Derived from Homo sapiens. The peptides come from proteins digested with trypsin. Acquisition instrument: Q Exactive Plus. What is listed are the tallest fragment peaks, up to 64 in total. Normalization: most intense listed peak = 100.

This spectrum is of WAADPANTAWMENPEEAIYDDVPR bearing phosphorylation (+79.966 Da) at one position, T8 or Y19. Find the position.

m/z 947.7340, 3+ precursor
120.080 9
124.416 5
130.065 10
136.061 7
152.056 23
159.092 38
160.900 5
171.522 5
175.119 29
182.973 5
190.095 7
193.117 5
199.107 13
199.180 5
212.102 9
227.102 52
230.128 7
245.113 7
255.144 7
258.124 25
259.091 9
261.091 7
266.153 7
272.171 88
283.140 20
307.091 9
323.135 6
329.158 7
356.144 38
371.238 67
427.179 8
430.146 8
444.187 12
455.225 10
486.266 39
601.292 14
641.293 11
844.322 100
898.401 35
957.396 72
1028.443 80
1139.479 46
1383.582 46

Ion evidence (y(6) at 844.322, y(7) at 957.396 and y(8) at 1028.443) fits Y19, not T8. The answer is Y19, corresponding to WAADPANTAWMENPEEAIY(+79.97)DDVPR.

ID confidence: secure, 99%
Fragment matches: W immonium = 159.092; y(1) = 175.119; internal PE-CO = 199.107; internal NP = 212.102; internal PE = 227.102; a(2) = 230.128; y(2)-NH3 = 255.144; b(2) = 258.124; internal EE = 259.091; internal ME = 261.091; y(2) = 272.171; internal PAN = 283.140; b(3) = 329.158; internal PEE = 356.144; y(3) = 371.238; internal PEEA = 427.179; b(4) = 444.187; internal PANTA = 455.225; y(4) = 486.266; y(5) = 601.292; y(6) = 844.322; b(9) = 898.401; y(7) = 957.396; y(8) = 1028.443; y(9)-H2O = 1139.479; y(11) = 1383.582